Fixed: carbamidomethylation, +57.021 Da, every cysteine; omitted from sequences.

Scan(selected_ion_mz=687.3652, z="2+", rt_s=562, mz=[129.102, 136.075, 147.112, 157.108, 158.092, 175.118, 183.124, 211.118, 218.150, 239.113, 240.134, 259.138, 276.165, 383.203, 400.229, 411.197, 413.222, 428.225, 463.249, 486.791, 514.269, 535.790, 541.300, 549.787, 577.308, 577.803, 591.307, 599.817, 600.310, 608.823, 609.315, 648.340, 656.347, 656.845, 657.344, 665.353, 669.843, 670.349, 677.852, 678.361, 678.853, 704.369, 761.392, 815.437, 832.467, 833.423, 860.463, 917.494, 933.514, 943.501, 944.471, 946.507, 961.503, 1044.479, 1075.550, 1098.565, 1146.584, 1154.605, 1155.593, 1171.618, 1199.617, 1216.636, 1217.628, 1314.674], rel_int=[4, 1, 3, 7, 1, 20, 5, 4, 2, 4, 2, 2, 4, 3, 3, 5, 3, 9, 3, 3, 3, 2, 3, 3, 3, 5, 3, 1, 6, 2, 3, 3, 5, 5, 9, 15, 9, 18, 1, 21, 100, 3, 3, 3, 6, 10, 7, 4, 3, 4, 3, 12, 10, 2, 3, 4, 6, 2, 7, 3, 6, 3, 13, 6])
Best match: RAAEIYGVTHTR, 0.99
Mods: none | Theoretical neutral mass: 1372.7211 Da | Error: -3.9 ppm | Explained intensity: 70% | Bond coverage: 11 of 11 | Protein's organism: Homo sapiens | Neutral mass: 1372.716 Da | Order not shown by the fragments: none
Peak assignments:
m/z 678.853: prec-NH3(2+)
m/z 678.361: prec-H2O(2+)
m/z 175.118: y1
m/z 1217.628: y11
m/z 946.507: y8
m/z 833.423: y7
m/z 961.503: b9
m/z 428.225: b4
m/z 157.108: y1-H2O
m/z 860.463: b8
m/z 832.467: a8
m/z 1146.584: y10
m/z 600.310: b11(2+)
m/z 1199.617: b11
m/z 411.197: b4-NH3
m/z 211.118: b2-NH3
m/z 239.113: int(TH)
m/z 943.501: b9-H2O
m/z 276.165: y2
m/z 1098.565: b10
m/z 761.392: b7
m/z 609.315: y11(2+)
m/z 413.222: y3
m/z 400.229: a4
m/z 514.269: y4
m/z 1171.618: a11
m/z 933.514: a9
m/z 1075.550: y9
m/z 549.787: b10(2+)
m/z 704.369: b6
m/z 944.471: b9-NH3
m/z 541.300: b5
m/z 591.307: b11-H2O(2+)
m/z 259.138: y2-NH3
m/z 136.075: immonium Y
m/z 158.092: y1-NH3

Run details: The sample was sourced from Homo sapiens. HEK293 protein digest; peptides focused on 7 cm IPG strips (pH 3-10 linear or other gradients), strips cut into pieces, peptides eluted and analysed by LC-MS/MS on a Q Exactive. The protein sample was treated with trypsin for digestion. The method of fragmentation was HCD.